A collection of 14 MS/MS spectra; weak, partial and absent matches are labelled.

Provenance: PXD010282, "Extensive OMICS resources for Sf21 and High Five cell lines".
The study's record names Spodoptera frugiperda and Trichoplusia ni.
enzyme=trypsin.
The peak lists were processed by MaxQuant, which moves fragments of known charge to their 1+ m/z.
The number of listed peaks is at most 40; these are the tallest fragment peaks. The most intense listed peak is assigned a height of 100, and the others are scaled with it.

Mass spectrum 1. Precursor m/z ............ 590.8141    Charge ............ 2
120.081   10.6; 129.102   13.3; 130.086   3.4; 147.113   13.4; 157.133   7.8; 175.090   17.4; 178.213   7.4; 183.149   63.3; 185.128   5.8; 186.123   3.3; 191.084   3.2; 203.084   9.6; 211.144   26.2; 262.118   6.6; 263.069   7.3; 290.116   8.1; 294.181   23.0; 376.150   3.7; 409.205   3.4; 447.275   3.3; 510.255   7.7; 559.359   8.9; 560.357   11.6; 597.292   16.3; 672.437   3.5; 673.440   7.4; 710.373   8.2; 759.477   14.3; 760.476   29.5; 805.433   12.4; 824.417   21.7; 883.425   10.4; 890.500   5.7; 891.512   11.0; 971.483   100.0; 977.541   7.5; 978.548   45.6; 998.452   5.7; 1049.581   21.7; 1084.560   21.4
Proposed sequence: MASMSLLTGLR isolated at M+1 (prob. 75%) or another sequence or form (prob. 25%)
Assigned peaks:
120.081   10.6 = ?; 129.102   13.3 = ?; 130.086   3.4 = ?; 147.113   13.4 = ?; 157.133   7.8 = ?; 175.090   17.4 = a2; 178.213   7.4 = ?; 183.149   63.3 = ?; 185.128   5.8 = ?; 186.123   3.3 = ?; 191.084   3.2 = ?; 203.084   9.6 = b2; 211.144   26.2 = ?; 262.118   6.6 = a3; 263.069   7.3 = ?; 290.116   8.1 = b3; 294.181   23.0 = ?; 376.150   3.7 = ?; 409.205   3.4 = ?; 447.275   3.3 = ?; 510.255   7.7 = ?; 559.359   8.9 = y5; 560.357   11.6 = y5 iso1; 597.292   16.3 = ?; 672.437   3.5 = y6; 673.440   7.4 = y6 iso1; 710.373   8.2 = ?; 759.477   14.3 = y7; 760.476   29.5 = y7 iso1; 805.433   12.4 = ?; 824.417   21.7 = ?; 883.425   10.4 = ?; 890.500   5.7 = y8; 891.512   11.0 = ?; 971.483   100.0 = ?; 977.541   7.5 = y9; 978.548   45.6 = y9 iso1; 998.452   5.7 = ?; 1049.581   21.7 = ?; 1084.560   21.4 = ?

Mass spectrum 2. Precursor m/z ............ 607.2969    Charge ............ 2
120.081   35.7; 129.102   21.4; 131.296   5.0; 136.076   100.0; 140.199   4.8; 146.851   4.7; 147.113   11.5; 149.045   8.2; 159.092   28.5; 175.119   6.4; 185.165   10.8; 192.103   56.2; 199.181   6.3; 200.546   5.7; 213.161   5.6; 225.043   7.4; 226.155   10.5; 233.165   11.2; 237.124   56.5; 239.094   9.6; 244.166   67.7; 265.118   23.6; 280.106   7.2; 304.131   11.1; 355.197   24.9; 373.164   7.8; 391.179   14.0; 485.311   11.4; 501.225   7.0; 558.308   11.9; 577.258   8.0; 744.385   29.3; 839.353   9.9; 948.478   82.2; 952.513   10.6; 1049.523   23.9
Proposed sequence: YTGFWWQPK isolated at M+1 (prob. 99%)
Modified residues: none | Protein match: Dipeptidyl peptidase 9 isoform X1 (LOC113505436, A0A7E5WSV8) | Location: 246-254 | Protein's organism: Trichoplusia ni | Order taken from the database: G3-F4, W6-Q7
Assigned peaks:
120.081   35.7 = immonium F; 129.102   21.4 = y1-18; 131.296   5.0 = ?; 136.076   100.0 = immonium Y; 140.199   4.8 = ?; 146.851   4.7 = ?; 147.113   11.5 = y1; 149.045   8.2 = ?; 159.092   28.5 = immonium W; 175.119   6.4 = ?; 185.165   10.8 = ?; 192.103   56.2 = ?; 199.181   6.3 = ?; 200.546   5.7 = ?; 213.161   5.6 = ?; 225.043   7.4 = ?; 226.155   10.5 = y2-18; 233.165   11.2 = ?; 237.124   56.5 = a2; 239.094   9.6 = ?; 244.166   67.7 = y2; 265.118   23.6 = b2; 280.106   7.2 = ?; 304.131   11.1 = b3-18; 355.197   24.9 = y3-17; 373.164   7.8 = WW internal; 391.179   14.0 = GFW internal; 485.311   11.4 = ?; 501.225   7.0 = WWQ internal; 558.308   11.9 = y4; 577.258   8.0 = GFWW internal; 744.385   29.3 = y5; 839.353   9.9 = ?; 948.478   82.2 = y7; 952.513   10.6 = ?; 1049.523   23.9 = y8

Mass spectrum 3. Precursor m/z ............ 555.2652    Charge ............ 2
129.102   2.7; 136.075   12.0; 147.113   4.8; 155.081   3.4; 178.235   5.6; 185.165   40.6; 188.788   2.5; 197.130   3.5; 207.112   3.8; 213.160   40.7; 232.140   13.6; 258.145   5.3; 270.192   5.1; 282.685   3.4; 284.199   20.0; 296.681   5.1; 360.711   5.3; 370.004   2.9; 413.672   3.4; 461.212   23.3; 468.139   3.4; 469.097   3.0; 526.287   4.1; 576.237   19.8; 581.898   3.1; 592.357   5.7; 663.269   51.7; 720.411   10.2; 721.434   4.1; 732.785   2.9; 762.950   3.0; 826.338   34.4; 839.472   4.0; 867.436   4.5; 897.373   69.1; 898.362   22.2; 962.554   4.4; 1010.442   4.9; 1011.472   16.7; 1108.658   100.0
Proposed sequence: VLAYSN[Deamidated]GGDGR (prob. 99%)
Modified residues: deamidation on N6 | Order taken from the database: G7-D9, G10-R11
Assigned peaks:
129.102   2.7 = ?; 136.075   12.0 = immonium Y; 147.113   4.8 = ?; 155.081   3.4 = ?; 178.235   5.6 = ?; 185.165   40.6 = a2; 188.788   2.5 = ?; 197.130   3.5 = ?; 207.112   3.8 = ?; 213.160   40.7 = b2; 232.140   13.6 = y2; 258.145   5.3 = ?; 270.192   5.1 = ?; 282.685   3.4 = ?; 284.199   20.0 = b3; 296.681   5.1 = ?; 360.711   5.3 = ?; 370.004   2.9 = ?; 413.672   3.4 = y8^2+; 461.212   23.3 = y5; 468.139   3.4 = ?; 469.097   3.0 = ?; 526.287   4.1 = ?; 576.237   19.8 = y6; 581.898   3.1 = ?; 592.357   5.7 = ?; 663.269   51.7 = y7; 720.411   10.2 = ?; 721.434   4.1 = ?; 732.785   2.9 = ?; 762.950   3.0 = ?; 826.338   34.4 = y8; 839.472   4.0 = ?; 867.436   4.5 = ?; 897.373   69.1 = y9; 898.362   22.2 = ?; 962.554   4.4 = ?; 1010.442   4.9 = y10; 1011.472   16.7 = ?; 1108.658   100.0 = ?

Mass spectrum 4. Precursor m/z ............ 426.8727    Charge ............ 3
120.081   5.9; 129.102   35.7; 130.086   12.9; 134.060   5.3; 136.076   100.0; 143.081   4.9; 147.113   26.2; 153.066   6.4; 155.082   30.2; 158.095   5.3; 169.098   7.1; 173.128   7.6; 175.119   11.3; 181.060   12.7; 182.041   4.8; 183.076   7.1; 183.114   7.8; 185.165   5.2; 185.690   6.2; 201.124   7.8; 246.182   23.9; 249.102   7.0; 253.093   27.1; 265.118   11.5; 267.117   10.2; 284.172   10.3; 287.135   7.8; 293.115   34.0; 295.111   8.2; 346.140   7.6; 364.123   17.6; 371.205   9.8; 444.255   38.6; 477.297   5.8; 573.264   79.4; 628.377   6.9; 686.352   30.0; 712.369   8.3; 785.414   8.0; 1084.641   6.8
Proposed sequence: EAYEVLSDSHK isolated at M+1 (prob. 99%)
Modified residues: none | Order taken from the database: E1-E4, S7-D8
Assigned peaks:
120.081   5.9 = ?; 129.102   35.7 = y1-18; 130.086   12.9 = y1-17; 134.060   5.3 = ?; 136.076   100.0 = immonium Y; 143.081   4.9 = ?; 147.113   26.2 = y1; 153.066   6.4 = ?; 155.082   30.2 = ?; 158.095   5.3 = ?; 169.098   7.1 = ?; 173.128   7.6 = LS-28 internal; 175.119   11.3 = ?; 181.060   12.7 = ?; 182.041   4.8 = ?; 183.076   7.1 = b2-18; 183.114   7.8 = LS-18 internal; 185.165   5.2 = ?; 185.690   6.2 = ?; 201.124   7.8 = LS internal; 246.182   23.9 = ?; 249.102   7.0 = ?; 253.093   27.1 = ?; 265.118   11.5 = YE-28 internal; 267.117   10.2 = ?; 284.172   10.3 = y2; 287.135   7.8 = y5^2+; 293.115   34.0 = YE internal; 295.111   8.2 = ?; 346.140   7.6 = b3-18; 364.123   17.6 = ?; 371.205   9.8 = y3; 444.255   38.6 = ?; 477.297   5.8 = ?; 573.264   79.4 = y5; 628.377   6.9 = ?; 686.352   30.0 = y6; 712.369   8.3 = ?; 785.414   8.0 = y7; 1084.641   6.8 = ?

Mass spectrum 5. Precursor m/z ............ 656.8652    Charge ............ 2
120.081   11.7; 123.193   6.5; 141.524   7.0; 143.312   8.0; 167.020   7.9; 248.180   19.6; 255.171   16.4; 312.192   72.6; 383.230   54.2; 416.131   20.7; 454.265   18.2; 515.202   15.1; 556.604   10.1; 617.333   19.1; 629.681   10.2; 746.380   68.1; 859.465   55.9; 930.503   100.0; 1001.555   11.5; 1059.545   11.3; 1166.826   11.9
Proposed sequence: [Formyl]-ILGAALENLSAGR (prob. 90%)
Modified residues: formylation on the N-terminus | Order taken from the database: I1-L2, N8-R13
Assigned peaks:
120.081   11.7 = ?; 123.193   6.5 = ?; 141.524   7.0 = ?; 143.312   8.0 = ?; 167.020   7.9 = ?; 248.180   19.6 = ?; 255.171   16.4 = b2; 312.192   72.6 = b3; 383.230   54.2 = b4; 416.131   20.7 = ?; 454.265   18.2 = b5; 515.202   15.1 = ?; 556.604   10.1 = ?; 617.333   19.1 = y6; 629.681   10.2 = ?; 746.380   68.1 = y7; 859.465   55.9 = y8; 930.503   100.0 = y9; 1001.555   11.5 = ?; 1059.545   11.3 = ?; 1166.826   11.9 = ?

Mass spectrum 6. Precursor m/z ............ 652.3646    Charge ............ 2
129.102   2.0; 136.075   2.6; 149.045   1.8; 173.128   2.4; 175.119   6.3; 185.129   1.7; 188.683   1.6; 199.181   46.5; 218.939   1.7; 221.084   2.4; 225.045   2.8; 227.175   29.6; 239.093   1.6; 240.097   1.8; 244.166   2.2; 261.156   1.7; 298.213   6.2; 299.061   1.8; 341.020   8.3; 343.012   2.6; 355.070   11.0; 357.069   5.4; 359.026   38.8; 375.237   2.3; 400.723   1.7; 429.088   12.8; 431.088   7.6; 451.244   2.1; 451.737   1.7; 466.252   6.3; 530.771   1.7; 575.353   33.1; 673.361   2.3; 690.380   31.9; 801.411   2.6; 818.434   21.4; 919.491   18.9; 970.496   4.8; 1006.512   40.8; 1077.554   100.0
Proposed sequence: IIASTQN[Deamidated]SITVR (prob. 99%)
Modified residues: deamidation on N7 | Protein match: long-chain-fatty-acid--CoA ligase (LOC113493061, A0A7E5VEC6) | Location: 63-74 | Protein's organism: Trichoplusia ni | Order taken from the database: S8-I9, T10-V11
Assigned peaks:
129.102   2.0 = ?; 136.075   2.6 = ?; 149.045   1.8 = ?; 173.128   2.4 = ?; 175.119   6.3 = y1; 185.129   1.7 = IA internal; 188.683   1.6 = ?; 199.181   46.5 = a2; 218.939   1.7 = ?; 221.084   2.4 = ?; 225.045   2.8 = ?; 227.175   29.6 = b2; 239.093   1.6 = ?; 240.097   1.8 = ?; 244.166   2.2 = ?; 261.156   1.7 = ?; 298.213   6.2 = b3; 299.061   1.8 = ?; 341.020   8.3 = ?; 343.012   2.6 = ?; 355.070   11.0 = ?; 357.069   5.4 = ?; 359.026   38.8 = ?; 375.237   2.3 = y3; 400.723   1.7 = y7-18^2+; 429.088   12.8 = ?; 431.088   7.6 = ?; 451.244   2.1 = y8-18^2+; 451.737   1.7 = y8-17^2+; 466.252   6.3 = ?; 530.771   1.7 = y10-17^2+; 575.353   33.1 = y5; 673.361   2.3 = y6-17; 690.380   31.9 = y6; 801.411   2.6 = y7-17; 818.434   21.4 = y7; 919.491   18.9 = y8; 970.496   4.8 = ?; 1006.512   40.8 = y9; 1077.554   100.0 = y10

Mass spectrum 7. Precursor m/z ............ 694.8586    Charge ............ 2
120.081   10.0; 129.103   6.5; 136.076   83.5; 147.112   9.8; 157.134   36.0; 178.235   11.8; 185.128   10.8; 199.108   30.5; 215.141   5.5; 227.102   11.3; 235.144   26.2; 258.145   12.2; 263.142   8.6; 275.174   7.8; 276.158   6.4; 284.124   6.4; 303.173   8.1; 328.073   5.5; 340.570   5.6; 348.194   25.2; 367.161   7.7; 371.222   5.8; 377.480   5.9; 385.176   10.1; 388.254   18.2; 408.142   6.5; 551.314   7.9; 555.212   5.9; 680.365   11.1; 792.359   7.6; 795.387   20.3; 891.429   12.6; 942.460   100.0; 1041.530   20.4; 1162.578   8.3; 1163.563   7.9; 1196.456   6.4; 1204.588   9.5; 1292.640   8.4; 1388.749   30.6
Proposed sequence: ALYVFDEYLQK (prob. 99%)
Modified residues: none | Protein match: Ferritin light chain (Fer2LCH, A0A7E5WUT2) | Location: 219-229 | Protein's organism: Trichoplusia ni | Specificity: one end was not made by the enzyme | Order taken from the database: A1-L2
Assigned peaks:
120.081   10.0 = immonium F; 129.103   6.5 = y1-18; 136.076   83.5 = immonium Y; 147.112   9.8 = y1; 157.134   36.0 = a2; 178.235   11.8 = ?; 185.128   10.8 = b2; 199.108   30.5 = ?; 215.141   5.5 = ?; 227.102   11.3 = ?; 235.144   26.2 = ?; 258.145   12.2 = y2-17; 263.142   8.6 = ?; 275.174   7.8 = y2; 276.158   6.4 = ?; 284.124   6.4 = ?; 303.173   8.1 = ?; 328.073   5.5 = ?; 340.570   5.6 = ?; 348.194   25.2 = b3; 367.161   7.7 = ?; 371.222   5.8 = y3-17; 377.480   5.9 = ?; 385.176   10.1 = ?; 388.254   18.2 = y3; 408.142   6.5 = DEY internal; 551.314   7.9 = y4; 555.212   5.9 = FDEY internal; 680.365   11.1 = y5; 792.359   7.6 = ?; 795.387   20.3 = y6; 891.429   12.6 = ?; 942.460   100.0 = y7; 1041.530   20.4 = y8; 1162.578   8.3 = ?; 1163.563   7.9 = ?; 1196.456   6.4 = ?; 1204.588   9.5 = y9; 1292.640   8.4 = ?; 1388.749   30.6 = ?

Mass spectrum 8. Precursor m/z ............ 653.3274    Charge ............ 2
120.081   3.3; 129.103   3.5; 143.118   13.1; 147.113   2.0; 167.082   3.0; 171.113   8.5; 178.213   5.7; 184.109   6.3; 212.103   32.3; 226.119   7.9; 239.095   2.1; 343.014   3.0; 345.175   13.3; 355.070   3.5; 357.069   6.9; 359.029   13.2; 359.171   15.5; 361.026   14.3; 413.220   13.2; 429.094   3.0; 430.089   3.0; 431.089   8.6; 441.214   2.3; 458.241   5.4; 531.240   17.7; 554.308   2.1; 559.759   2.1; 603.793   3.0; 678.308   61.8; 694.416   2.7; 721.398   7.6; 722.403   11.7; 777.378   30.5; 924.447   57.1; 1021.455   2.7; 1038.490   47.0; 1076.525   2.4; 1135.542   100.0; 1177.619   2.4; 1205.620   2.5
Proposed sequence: VAPNFVFGETN[Ammonia-loss]K (prob. 75%) or another sequence or form (prob. 25%)
Assigned peaks:
120.081   3.3 = immonium F; 129.103   3.5 = y1-18; 143.118   13.1 = a2; 147.113   2.0 = y1; 167.082   3.0 = ?; 171.113   8.5 = b2; 178.213   5.7 = ?; 184.109   6.3 = PN-28 internal; 212.103   32.3 = PN internal; 226.119   7.9 = y2-18; 239.095   2.1 = ?; 343.014   3.0 = ?; 345.175   13.3 = y3; 355.070   3.5 = ?; 357.069   6.9 = ?; 359.029   13.2 = ?; 359.171   15.5 = PNF internal; 361.026   14.3 = ?; 413.220   13.2 = ?; 429.094   3.0 = ?; 430.089   3.0 = ?; 431.089   8.6 = ?; 441.214   2.3 = ?; 458.241   5.4 = PNFV internal; 531.240   17.7 = y5; 554.308   2.1 = ?; 559.759   2.1 = y10-17^2+; 603.793   3.0 = y11^2+; 678.308   61.8 = y6; 694.416   2.7 = ?; 721.398   7.6 = ?; 722.403   11.7 = ?; 777.378   30.5 = y7; 924.447   57.1 = y8; 1021.455   2.7 = y9-17; 1038.490   47.0 = y9; 1076.525   2.4 = ?; 1135.542   100.0 = y10; 1177.619   2.4 = ?; 1205.620   2.5 = ?

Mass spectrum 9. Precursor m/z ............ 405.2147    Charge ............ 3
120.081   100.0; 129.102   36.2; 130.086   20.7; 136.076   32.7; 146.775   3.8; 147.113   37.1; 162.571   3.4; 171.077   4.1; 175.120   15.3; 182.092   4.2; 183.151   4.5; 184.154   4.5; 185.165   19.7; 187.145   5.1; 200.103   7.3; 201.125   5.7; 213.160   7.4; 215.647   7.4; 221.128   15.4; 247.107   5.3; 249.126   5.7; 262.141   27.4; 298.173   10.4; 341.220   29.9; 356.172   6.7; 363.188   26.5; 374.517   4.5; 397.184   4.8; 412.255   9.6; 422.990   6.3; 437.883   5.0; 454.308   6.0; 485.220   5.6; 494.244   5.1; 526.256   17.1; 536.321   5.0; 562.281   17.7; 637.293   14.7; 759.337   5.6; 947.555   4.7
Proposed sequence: LVQAFQYTDK isolated at M+1 (prob. 99%)
Modified residues: none | Order taken from the database: L1-V2, F5-Q6
Assigned peaks:
120.081   100.0 = immonium F; 129.102   36.2 = y1-18; 130.086   20.7 = y1-17; 136.076   32.7 = immonium Y; 146.775   3.8 = ?; 147.113   37.1 = y1; 162.571   3.4 = ?; 171.077   4.1 = ?; 175.120   15.3 = ?; 182.092   4.2 = ?; 183.151   4.5 = ?; 184.154   4.5 = ?; 185.165   19.7 = a2; 187.145   5.1 = ?; 200.103   7.3 = QA internal; 201.125   5.7 = ?; 213.160   7.4 = b2; 215.647   7.4 = ?; 221.128   15.4 = ?; 247.107   5.3 = ?; 249.126   5.7 = ?; 262.141   27.4 = y2; 298.173   10.4 = ?; 341.220   29.9 = b3; 356.172   6.7 = ?; 363.188   26.5 = y3; 374.517   4.5 = ?; 397.184   4.8 = ?; 412.255   9.6 = b4; 422.990   6.3 = ?; 437.883   5.0 = ?; 454.308   6.0 = ?; 485.220   5.6 = ?; 494.244   5.1 = ?; 526.256   17.1 = y4; 536.321   5.0 = ?; 562.281   17.7 = ?; 637.293   14.7 = y5-17; 759.337   5.6 = ?; 947.555   4.7 = ?

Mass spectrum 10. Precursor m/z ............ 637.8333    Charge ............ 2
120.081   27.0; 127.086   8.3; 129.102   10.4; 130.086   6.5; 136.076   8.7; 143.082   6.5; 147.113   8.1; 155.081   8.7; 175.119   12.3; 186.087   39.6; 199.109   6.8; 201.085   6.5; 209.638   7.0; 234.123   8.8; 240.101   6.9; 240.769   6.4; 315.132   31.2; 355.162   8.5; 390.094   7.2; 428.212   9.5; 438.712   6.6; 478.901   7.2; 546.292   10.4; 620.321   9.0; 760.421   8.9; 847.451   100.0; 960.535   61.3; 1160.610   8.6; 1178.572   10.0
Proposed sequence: [Carbamyl]-AAEISTILEER (prob. 85%) or another sequence or form (prob. 15%)
Modified residues: carbamylation on the N-terminus | Order taken from the database: T6-I7, L8-E10
Assigned peaks:
120.081   27.0 = ?; 127.086   8.3 = ?; 129.102   10.4 = ?; 130.086   6.5 = ?; 136.076   8.7 = ?; 143.082   6.5 = ?; 147.113   8.1 = ?; 155.081   8.7 = ?; 175.119   12.3 = y1; 186.087   39.6 = b2; 199.109   6.8 = ?; 201.085   6.5 = AE internal; 209.638   7.0 = ?; 234.123   8.8 = ?; 240.101   6.9 = ?; 240.769   6.4 = ?; 315.132   31.2 = b3; 355.162   8.5 = ?; 390.094   7.2 = ?; 428.212   9.5 = b4; 438.712   6.6 = ?; 478.901   7.2 = ?; 546.292   10.4 = y4; 620.321   9.0 = ?; 760.421   8.9 = y6; 847.451   100.0 = y7; 960.535   61.3 = y8; 1160.610   8.6 = y10; 1178.572   10.0 = ?

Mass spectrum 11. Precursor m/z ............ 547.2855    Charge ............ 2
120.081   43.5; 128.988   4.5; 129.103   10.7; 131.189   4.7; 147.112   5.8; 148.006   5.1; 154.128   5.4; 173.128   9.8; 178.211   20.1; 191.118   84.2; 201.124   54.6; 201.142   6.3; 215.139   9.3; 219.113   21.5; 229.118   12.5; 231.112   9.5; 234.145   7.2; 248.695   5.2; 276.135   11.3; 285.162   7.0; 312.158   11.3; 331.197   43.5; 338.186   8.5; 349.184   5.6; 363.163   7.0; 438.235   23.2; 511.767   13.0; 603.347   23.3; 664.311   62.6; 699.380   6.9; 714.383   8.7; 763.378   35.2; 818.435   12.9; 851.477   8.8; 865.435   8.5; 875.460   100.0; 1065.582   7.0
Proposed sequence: AFGSQSGKPSK (prob. 99%)
Modified residues: none | Protein match: Peptidyl-prolyl cis-trans isomerase (LOC113500627, A0A7E5WAQ5) | Location: 144-154 | Protein's organism: Trichoplusia ni | Specificity: one end was not made by the enzyme | Order taken from the database: S6-K8
Assigned peaks:
120.081   43.5 = immonium F; 128.988   4.5 = ?; 129.103   10.7 = y1-18; 131.189   4.7 = ?; 147.112   5.8 = y1; 148.006   5.1 = ?; 154.128   5.4 = ?; 173.128   9.8 = ?; 178.211   20.1 = ?; 191.118   84.2 = a2; 201.124   54.6 = ?; 201.142   6.3 = ?; 215.139   9.3 = ?; 219.113   21.5 = b2; 229.118   12.5 = ?; 231.112   9.5 = ?; 234.145   7.2 = y2; 248.695   5.2 = ?; 276.135   11.3 = b3; 285.162   7.0 = ?; 312.158   11.3 = ?; 331.197   43.5 = y3; 338.186   8.5 = ?; 349.184   5.6 = ?; 363.163   7.0 = b4; 438.235   23.2 = y9^2+; 511.767   13.0 = y10^2+; 603.347   23.3 = y6; 664.311   62.6 = ?; 699.380   6.9 = ?; 714.383   8.7 = y7-17; 763.378   35.2 = b8; 818.435   12.9 = y8; 851.477   8.8 = ?; 865.435   8.5 = ?; 875.460   100.0 = y9; 1065.582   7.0 = ?

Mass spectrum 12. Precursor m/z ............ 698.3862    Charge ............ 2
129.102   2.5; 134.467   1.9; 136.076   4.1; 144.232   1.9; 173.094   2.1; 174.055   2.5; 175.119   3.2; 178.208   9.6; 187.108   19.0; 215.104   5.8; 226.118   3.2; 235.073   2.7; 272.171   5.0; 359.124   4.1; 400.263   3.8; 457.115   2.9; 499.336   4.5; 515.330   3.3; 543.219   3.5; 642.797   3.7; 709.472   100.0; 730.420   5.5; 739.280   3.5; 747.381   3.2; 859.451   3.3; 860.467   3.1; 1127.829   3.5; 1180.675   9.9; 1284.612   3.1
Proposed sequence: DVEDNIPIVKPR isolated at M+1 (prob. 99%)
Modified residues: none | Protein match: Proline-rich protein PRCC (LOC113496667, A0A7E5VTT3) | Location: 104-115 | Protein's organism: Trichoplusia ni | Order taken from the database: D1-V2, E3-I6, P7-I8
Assigned peaks:
129.102   2.5 = ?; 134.467   1.9 = ?; 136.076   4.1 = ?; 144.232   1.9 = ?; 173.094   2.1 = ?; 174.055   2.5 = ?; 175.119   3.2 = y1; 178.208   9.6 = ?; 187.108   19.0 = a2; 215.104   5.8 = b2; 226.118   3.2 = ?; 235.073   2.7 = ?; 272.171   5.0 = y2; 359.124   4.1 = ?; 400.263   3.8 = y3; 457.115   2.9 = ?; 499.336   4.5 = y4; 515.330   3.3 = ?; 543.219   3.5 = ?; 642.797   3.7 = ?; 709.472   100.0 = y6; 730.420   5.5 = ?; 739.280   3.5 = ?; 747.381   3.2 = ?; 859.451   3.3 = ?; 860.467   3.1 = ?; 1127.829   3.5 = ?; 1180.675   9.9 = y10; 1284.612   3.1 = ?

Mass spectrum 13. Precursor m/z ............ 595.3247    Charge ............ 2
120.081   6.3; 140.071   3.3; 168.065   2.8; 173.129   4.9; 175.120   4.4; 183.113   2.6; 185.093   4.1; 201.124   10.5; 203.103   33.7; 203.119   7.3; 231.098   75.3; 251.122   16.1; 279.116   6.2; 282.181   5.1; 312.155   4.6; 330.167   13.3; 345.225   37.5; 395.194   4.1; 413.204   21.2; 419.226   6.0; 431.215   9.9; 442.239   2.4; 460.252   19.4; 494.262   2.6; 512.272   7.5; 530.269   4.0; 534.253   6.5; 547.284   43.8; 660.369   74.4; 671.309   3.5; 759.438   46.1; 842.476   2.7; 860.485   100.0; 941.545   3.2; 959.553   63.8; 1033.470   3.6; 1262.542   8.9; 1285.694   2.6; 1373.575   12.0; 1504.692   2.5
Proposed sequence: TEVTVLSN[Deamidated]GLR (prob. 99%)
Modified residues: deamidation on N8 | Order taken from the database: T1-E2, G9-L10
Assigned peaks:
120.081   6.3 = ?; 140.071   3.3 = ?; 168.065   2.8 = ?; 173.129   4.9 = VT-28 internal; 175.120   4.4 = y1; 183.113   2.6 = VT-18 internal; 185.093   4.1 = ?; 201.124   10.5 = VT internal; 203.103   33.7 = a2; 203.119   7.3 = ?; 231.098   75.3 = b2; 251.122   16.1 = ?; 279.116   6.2 = ?; 282.181   5.1 = ?; 312.155   4.6 = b3-18; 330.167   13.3 = b3; 345.225   37.5 = y3; 395.194   4.1 = ?; 413.204   21.2 = b4-18; 419.226   6.0 = ?; 431.215   9.9 = b4; 442.239   2.4 = y4-18; 460.252   19.4 = y4; 494.262   2.6 = ?; 512.272   7.5 = b5-18; 530.269   4.0 = ?; 534.253   6.5 = ?; 547.284   43.8 = y5; 660.369   74.4 = y6; 671.309   3.5 = ?; 759.438   46.1 = y7; 842.476   2.7 = y8-18; 860.485   100.0 = y8; 941.545   3.2 = y9-18; 959.553   63.8 = y9; 1033.470   3.6 = ?; 1262.542   8.9 = ?; 1285.694   2.6 = ?; 1373.575   12.0 = ?; 1504.692   2.5 = ?

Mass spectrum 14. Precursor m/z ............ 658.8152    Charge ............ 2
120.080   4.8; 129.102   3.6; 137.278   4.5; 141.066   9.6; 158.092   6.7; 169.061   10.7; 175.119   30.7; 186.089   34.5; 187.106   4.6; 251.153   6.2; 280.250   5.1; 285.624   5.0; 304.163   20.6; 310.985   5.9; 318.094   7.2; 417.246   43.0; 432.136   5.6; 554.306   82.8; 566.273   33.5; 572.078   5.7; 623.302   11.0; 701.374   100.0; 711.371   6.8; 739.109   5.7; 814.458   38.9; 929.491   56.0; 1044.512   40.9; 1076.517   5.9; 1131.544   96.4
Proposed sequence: ANSDDLFHLER (prob. 99%)
Modified residues: none | Protein match: Eukaryotic translation initiation factor 3 subunit A (LOC113502878, A0A7E5WI27) | Location: 459-469 | Protein's organism: Trichoplusia ni | Specificity: one end was not made by the enzyme | Order taken from the database: none
Assigned peaks:
120.080   4.8 = immonium F; 129.102   3.6 = ?; 137.278   4.5 = ?; 141.066   9.6 = ?; 158.092   6.7 = a2; 169.061   10.7 = b2-17; 175.119   30.7 = y1; 186.089   34.5 = b2; 187.106   4.6 = ?; 251.153   6.2 = HL internal; 280.250   5.1 = ?; 285.624   5.0 = ?; 304.163   20.6 = y2; 310.985   5.9 = ?; 318.094   7.2 = SDD internal; 417.246   43.0 = y3; 432.136   5.6 = NSDD internal; 554.306   82.8 = y4; 566.273   33.5 = y9^2+; 572.078   5.7 = ?; 623.302   11.0 = y10^2+; 701.374   100.0 = y5; 711.371   6.8 = ?; 739.109   5.7 = ?; 814.458   38.9 = y6; 929.491   56.0 = y7; 1044.512   40.9 = y8; 1076.517   5.9 = ?; 1131.544   96.4 = y9